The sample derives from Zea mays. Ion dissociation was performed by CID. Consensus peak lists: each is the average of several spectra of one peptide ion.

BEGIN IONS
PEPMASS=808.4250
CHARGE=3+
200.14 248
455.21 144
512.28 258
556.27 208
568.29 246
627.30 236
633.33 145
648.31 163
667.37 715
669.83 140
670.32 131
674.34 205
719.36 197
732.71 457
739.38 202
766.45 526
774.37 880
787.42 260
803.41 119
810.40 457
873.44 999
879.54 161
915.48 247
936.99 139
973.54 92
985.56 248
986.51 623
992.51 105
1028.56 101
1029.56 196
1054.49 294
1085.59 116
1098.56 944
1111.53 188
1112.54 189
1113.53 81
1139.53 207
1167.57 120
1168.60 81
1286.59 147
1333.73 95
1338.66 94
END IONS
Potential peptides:
1. NLPDIHLGLYSDVIVFDHVEK, probability 99%
Theoretical neutral mass: 2422.2533 Da
Share of listed intensity explained: 50%
Backbone bonds with an ion: 9 of 20
Order not shown by the fragments: N1-L2, P3-D4, I5-L9, Y10-D12, H18-K21
Fragment ions: 200.14 is a2+, 512.28 is y4+, 627.30 is y5+, 633.33 is internal PDIHLG, 669.83 is b12++, 670.32 is b12++ iso1, 719.36 is b13++, 732.71 is y19+++, 774.37 is y6+, 873.44 is y7+, 973.54 is b9+, 986.51 is y8+, 992.51 is y17++, 1085.59 is y9+, 1098.56 is y19++, 1338.66 is b12+